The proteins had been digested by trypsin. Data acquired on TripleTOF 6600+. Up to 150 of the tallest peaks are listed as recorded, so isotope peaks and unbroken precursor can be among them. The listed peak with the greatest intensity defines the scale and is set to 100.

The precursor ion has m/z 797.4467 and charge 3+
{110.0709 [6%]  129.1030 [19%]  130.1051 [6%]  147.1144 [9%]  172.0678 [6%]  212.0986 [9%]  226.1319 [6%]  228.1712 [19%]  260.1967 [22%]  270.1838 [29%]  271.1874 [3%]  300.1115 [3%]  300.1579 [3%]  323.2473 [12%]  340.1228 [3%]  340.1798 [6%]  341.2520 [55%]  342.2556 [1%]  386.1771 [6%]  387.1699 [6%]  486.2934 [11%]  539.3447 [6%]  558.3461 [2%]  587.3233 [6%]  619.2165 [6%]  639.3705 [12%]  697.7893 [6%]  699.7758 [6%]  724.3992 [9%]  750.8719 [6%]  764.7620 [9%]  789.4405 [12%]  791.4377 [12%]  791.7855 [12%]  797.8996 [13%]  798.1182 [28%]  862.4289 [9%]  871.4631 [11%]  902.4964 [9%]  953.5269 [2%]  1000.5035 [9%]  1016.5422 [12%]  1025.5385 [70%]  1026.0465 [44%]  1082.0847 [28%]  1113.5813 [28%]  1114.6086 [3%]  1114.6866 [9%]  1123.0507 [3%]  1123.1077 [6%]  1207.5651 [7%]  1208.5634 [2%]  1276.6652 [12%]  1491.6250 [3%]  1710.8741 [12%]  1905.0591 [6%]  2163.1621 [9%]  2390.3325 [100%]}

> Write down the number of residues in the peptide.
20 residues.

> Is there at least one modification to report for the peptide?
No, there is none to report.

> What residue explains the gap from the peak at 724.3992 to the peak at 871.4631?
The interval measures 147.0639 and matches phenylalanine (F), residue mass 147.0684.

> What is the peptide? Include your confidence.
VKLPNKPISHYLEFHTPELK
How sure: confident, 99%

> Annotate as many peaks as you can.
110.07	Imm-H
129.10	y1-H2O
147.11	y1
228.17	b2
260.20	y2
323.25	b3-H2O
341.25	b3
342.26	b3 M+1
486.29	y4
639.37	b11 2+
724.40	y6
750.87	y12 2+
791.44	precursor-H2O 3+
791.79	precursor-NH3 3+
871.46	y7
902.50	b15 2+
1000.50	y8
1016.54	y17-H2O 2+
1025.54	y17 2+
1026.05	y17 2+ M+1
1082.08	y18 2+
1113.58	y9
1114.69	b10
1276.67	y10
1710.87	y14
1905.06	b16
2163.16	y18
2390.33	precursor

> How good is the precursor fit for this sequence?
Since the calculated m/z is 797.4459, the error works out to +1.0 ppm.

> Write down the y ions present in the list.
y1, y2, y4, y6, y7, y8, y9, y10, y12, y14, y17 and y18.